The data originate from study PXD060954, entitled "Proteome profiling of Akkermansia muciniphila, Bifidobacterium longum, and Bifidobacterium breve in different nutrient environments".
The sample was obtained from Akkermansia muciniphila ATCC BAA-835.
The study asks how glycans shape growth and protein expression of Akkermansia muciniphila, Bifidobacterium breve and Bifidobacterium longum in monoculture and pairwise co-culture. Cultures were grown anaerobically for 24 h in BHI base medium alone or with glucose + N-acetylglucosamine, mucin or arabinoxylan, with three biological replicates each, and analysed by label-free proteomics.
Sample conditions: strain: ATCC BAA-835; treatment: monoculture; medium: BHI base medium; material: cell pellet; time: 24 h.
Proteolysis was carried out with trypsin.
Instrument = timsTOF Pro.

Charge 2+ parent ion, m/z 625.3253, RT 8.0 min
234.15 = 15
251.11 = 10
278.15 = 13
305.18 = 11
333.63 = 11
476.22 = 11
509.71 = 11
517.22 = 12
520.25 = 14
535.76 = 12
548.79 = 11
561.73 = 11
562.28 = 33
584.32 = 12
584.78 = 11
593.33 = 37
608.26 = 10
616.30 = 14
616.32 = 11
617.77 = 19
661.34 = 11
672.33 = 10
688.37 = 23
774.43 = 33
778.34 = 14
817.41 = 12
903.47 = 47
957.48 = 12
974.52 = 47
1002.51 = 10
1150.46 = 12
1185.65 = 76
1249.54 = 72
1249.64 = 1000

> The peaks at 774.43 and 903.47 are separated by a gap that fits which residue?
The distance between the peaks is 129.04, which fits the residue mass of glutamate (E), 129.04.

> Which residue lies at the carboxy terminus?
Lysine, written K.

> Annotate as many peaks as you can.
234.15 [y2], 562.28 [y5], 661.34 [y6], 774.43 [y7], 903.47 [y8], 974.52 [y9], 476.22 [b4], 688.37 [b6], 817.41 [b7], 957.48 [y9-NH3], 593.33 [parent-CH4SO 2+], 616.32 [parent-H2O 2+], 1249.64 [parent]

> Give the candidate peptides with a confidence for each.
M(ox)KAELVEQASK
Estimated confidence: 0.99
Other candidates: nothing close